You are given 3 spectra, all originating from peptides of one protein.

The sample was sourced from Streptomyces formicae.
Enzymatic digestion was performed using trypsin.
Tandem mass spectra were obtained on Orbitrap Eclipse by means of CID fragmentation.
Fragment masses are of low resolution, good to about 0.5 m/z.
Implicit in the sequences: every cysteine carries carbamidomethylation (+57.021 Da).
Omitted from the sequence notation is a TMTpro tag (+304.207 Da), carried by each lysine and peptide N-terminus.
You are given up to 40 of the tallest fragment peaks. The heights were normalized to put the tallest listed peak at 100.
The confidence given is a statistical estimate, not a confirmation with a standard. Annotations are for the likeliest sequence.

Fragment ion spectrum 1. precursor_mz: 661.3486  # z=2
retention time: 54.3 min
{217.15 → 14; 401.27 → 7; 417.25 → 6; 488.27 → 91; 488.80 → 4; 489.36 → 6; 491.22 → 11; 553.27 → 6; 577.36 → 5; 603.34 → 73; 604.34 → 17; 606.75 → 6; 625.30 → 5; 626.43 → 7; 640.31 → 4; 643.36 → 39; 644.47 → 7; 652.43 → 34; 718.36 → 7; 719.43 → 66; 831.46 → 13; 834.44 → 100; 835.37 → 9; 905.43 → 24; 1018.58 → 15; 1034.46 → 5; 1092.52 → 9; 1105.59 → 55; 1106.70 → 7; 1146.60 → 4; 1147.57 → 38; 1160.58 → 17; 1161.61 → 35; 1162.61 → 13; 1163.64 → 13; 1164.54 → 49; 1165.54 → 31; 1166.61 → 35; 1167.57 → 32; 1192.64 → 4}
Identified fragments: 417.25 [y3+], 488.27 [y4+], 603.34 [y5+], 718.36 [y6+], 831.46 [y7+], 491.22 [b2+], 604.34 [b3+], 719.43 [b4+], 834.44 [b5+], 905.43 [b6+], 1018.58 [b7+], 1147.57 [b8+], 652.43 [p-H2O++], 835.37 [b5+ isotope]
Proposed peptides:
- GEIDDAIER: 99%

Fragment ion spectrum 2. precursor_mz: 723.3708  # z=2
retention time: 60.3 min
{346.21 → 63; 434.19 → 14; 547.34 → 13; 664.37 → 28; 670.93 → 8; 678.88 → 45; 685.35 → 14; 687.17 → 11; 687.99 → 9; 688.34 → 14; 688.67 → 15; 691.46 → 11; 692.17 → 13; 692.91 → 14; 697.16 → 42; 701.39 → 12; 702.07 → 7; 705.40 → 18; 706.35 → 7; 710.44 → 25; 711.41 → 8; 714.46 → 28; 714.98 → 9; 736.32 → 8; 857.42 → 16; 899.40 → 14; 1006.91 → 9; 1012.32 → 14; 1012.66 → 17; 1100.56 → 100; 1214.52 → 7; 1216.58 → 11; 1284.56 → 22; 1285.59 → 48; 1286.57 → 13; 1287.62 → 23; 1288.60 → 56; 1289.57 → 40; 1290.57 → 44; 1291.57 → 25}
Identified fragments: 346.21 [y4+], 736.32 [y7+], 899.40 [y8+], 1012.66 [y9+], 434.19 [b1+], 547.34 [b2+], 710.44 [b3+], 857.42 [b4+], 1100.56 [b6+], 1214.52 [b8+], 714.46 [p-H2O++], 711.41 [b3+ isotope]
Proposed peptides:
- EIYFQDGGGR: 99%

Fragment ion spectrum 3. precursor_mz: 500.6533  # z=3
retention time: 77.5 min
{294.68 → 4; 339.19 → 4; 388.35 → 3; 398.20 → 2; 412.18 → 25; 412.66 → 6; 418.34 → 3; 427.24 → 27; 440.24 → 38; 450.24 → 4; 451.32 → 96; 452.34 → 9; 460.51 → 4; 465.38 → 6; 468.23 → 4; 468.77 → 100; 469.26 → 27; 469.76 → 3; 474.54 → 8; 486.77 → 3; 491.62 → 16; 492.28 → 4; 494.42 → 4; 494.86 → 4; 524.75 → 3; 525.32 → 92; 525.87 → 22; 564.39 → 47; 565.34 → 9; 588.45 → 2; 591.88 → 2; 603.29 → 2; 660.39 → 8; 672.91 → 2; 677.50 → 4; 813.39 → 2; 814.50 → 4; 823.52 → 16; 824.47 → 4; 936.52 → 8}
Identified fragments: 451.32 [y1+], 564.39 [y2+], 677.50 [y3+], 603.29 [b3+], 660.39 [b4+], 412.18 [b5++], 936.52 [b6+], 468.77 [b6++], 525.32 [b7++], 823.52 [b5+ or y4-NH3+], 452.34 [y1+ isotope], 565.34 [y2+ isotope]
Proposed peptides:
- GQIGYLLK: 99%

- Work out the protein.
  Putative terminal protein (KY5_0003, A0A291Q087).

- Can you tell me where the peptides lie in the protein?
  GEIDDAIER (2-10), GQIGYLLK (26-33), EIYFQDGGGR (157-166).

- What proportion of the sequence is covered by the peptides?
  Together they cover 27 out of 185 residues (15%).